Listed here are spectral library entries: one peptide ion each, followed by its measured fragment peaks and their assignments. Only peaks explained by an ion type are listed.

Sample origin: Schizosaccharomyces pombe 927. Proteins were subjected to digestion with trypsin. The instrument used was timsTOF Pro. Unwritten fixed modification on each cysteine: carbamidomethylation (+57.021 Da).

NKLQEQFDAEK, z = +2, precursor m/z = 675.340
243.148 56 b2
347.192 123 y3
356.230 214 b3
370.243 43 int(KLQ)
462.217 105 y4
493.734 42 b8-NH3²⁺
609.288 43 y5
737.356 100 y6
866.391 65 y7
977.418 154 y8-NH3
994.452 160 y8
1107.533 158 y9
1235.629 150 y10
1349.668 999 p
Certainty: 0.99